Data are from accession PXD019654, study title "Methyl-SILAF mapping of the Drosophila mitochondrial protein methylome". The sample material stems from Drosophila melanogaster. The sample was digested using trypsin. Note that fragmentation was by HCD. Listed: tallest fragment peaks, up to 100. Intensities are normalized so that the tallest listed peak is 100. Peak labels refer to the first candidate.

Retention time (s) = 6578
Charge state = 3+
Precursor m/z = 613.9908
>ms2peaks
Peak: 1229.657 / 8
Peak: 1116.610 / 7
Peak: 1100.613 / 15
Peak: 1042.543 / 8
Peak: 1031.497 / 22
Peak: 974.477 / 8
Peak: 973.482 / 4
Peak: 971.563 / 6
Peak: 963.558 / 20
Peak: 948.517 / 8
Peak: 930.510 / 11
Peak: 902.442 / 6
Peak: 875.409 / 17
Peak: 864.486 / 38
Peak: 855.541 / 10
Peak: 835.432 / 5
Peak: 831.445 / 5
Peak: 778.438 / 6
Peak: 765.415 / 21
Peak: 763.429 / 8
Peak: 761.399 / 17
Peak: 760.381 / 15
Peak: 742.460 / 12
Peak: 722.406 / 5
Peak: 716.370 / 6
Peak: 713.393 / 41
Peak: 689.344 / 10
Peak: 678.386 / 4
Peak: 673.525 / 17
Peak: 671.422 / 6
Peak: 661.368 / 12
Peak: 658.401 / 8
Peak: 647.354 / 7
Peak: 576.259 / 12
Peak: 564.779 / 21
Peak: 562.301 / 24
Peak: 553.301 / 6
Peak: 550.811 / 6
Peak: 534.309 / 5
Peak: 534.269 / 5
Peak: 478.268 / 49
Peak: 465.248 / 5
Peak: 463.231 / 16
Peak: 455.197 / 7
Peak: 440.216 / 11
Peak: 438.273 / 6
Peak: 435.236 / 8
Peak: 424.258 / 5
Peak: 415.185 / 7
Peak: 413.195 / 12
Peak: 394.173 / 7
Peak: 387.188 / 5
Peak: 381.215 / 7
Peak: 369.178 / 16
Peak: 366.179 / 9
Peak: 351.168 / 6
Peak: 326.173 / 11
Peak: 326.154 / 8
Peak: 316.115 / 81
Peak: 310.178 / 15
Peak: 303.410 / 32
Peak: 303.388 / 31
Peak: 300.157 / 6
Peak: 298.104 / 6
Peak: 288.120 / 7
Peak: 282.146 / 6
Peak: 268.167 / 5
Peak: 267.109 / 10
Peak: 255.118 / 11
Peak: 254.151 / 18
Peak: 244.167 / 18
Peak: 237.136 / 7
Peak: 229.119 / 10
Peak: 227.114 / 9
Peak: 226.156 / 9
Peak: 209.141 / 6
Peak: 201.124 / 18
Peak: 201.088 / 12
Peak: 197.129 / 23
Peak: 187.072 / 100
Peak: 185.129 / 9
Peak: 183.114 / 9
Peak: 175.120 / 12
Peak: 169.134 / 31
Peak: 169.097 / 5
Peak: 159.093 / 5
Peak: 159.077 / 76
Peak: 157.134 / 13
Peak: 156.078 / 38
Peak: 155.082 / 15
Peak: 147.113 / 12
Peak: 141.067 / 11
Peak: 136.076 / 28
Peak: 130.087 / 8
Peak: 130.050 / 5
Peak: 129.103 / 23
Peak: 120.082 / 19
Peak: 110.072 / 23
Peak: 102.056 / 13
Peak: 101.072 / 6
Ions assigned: y1 (147.113) | y2 (310.178) | y3 (381.215) | y4 (478.268) | y6 (678.386) | y7 (765.415) | y8 (864.486) | y9 (963.558) | y10 (1100.613) | y10++ (550.811) | y11 (1229.657) | y13++ (713.393) | b2 (187.072) | b3 (316.115) | b4 (415.185) | y1-H2O (129.103) | y1-NH3 (130.087) | b3-H2O (298.104) | a2 (159.077) | a3 (288.120) | a4 (387.188) | int AEV-H2O (282.146) | int AEV (300.157) | int EVP (326.173) | int VEH (366.179) | int PVEH (463.231) | int VEHV (465.248) | int PVEHV (562.301) | int PVEHVV (661.368) | imm. E (102.056) | imm. H (110.072) | imm. Y (136.076)
Rank 1: DAEVPVEHVVSSLPAYK
Estimated probability: 0.99
Mods: none
Theoretical neutral mass: 1838.9414 Da
Precursor error: +5.0 ppm
Bond coverage: 13 of 16
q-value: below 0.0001
Protein match: Protoporphyrinogen oxidase (Ppox, Q9U8D0)
Species: Drosophila melanogaster
Measured neutral mass: 1838.951 Da